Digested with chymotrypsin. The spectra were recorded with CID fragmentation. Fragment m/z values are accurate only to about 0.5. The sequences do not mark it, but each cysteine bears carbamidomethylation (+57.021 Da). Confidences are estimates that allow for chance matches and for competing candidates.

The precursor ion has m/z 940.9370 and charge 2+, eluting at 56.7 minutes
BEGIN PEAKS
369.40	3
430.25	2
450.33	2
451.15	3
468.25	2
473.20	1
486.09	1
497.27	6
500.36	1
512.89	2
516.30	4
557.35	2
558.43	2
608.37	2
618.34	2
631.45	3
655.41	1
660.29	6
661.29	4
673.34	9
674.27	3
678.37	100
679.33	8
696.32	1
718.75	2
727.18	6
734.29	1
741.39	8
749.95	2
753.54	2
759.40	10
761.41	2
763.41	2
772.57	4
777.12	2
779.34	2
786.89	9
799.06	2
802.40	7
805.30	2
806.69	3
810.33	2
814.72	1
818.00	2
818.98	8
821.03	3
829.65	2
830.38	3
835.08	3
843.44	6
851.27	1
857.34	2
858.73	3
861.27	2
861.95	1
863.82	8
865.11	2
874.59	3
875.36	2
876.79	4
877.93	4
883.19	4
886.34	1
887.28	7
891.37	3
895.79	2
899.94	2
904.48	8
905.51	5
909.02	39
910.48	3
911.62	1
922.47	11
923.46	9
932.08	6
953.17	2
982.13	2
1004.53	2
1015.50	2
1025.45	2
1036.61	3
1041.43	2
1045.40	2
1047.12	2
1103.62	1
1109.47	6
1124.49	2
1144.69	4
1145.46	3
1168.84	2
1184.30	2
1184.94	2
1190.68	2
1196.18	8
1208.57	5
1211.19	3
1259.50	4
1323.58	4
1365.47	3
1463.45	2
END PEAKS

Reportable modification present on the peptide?
Yes, it is modified: oxidation on M9.

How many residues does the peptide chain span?
17 residues in total.

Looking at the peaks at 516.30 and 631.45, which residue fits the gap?
Measured gap 115.15 versus residue mass 115.03: a match to aspartate (D).

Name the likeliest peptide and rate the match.
KGCVLDVCM(+15.99)GGGDRDIL
Conf.: 99%
Alternative assignments: none in contention

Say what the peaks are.
759.40 [y14-H2O(2+)], 673.34 [b6], 904.48 [a8], 818.98 [b15(2+)], 802.40 [y8], 932.08 [parent-H2O(2+)], 1109.47 [y10], 1208.57 [y11], 1323.58 [y12], 516.30 [y4], 631.45 [y5], 674.27 [b6+i], 1365.47 [b13]

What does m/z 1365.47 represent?
m/z 1365.47 corresponds to b13, i.e. the first 13 residues (KGCVLDVCMGGGD), charge 1+.

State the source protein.
IgGFc-binding protein (FCGBP, Q9Y6R7), residues 1903 to 1919.

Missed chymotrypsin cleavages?
The missed-cleavage count is 1, with no cut after L5.